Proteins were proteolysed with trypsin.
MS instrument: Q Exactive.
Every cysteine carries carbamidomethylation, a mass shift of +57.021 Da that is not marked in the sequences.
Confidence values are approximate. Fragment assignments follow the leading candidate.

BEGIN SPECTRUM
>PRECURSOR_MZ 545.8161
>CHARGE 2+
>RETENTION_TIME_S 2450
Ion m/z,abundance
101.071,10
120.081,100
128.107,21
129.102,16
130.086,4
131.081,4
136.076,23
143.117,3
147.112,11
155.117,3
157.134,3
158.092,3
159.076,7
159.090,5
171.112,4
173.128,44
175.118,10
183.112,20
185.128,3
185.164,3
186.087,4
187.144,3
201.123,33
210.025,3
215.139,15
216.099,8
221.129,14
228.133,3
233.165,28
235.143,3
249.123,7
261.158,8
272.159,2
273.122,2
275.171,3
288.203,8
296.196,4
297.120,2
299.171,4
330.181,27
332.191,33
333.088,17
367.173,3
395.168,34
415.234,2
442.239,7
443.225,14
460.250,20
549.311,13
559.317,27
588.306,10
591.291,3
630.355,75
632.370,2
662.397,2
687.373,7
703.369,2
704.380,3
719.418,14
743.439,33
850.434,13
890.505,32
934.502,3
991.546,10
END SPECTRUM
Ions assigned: y1+ +K (147.112); y2+ +Q (275.171); y3+ +G (332.191); y4+ +Q (460.250); y5+ +V (559.317); y6+ +A (630.355); y7+ +I (743.439); y8+ +F (890.505); y9+ +T (991.546); b2+ +VT (201.123); y1-H2O+ (129.102); y1-NH3+ (130.086); y4-H2O+ (442.239); y4-NH3+ (443.225); b2-H2O+ (183.112); b3-H2O+ (330.181); a2+ (173.128); int AV-CO (143.117); int IA-CO (157.134); int QG-CO (158.092); int AV (171.112); int IA (185.128); int QG (186.087); int TF-CO (221.129); int VQ (228.133); int FI-CO (233.165); int TF (249.123); int FI (261.158); int AVQ (299.171); imm(Q) (101.071); imm(F) (120.081)
Likeliest peptide: VTFIAVQGQK, 99%
Modifications: none; Matched intensity: 70%; Backbone bonds with an ion: 9 of 9; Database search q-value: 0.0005; Neutral mass: 1089.618 Da; Order taken from the database: none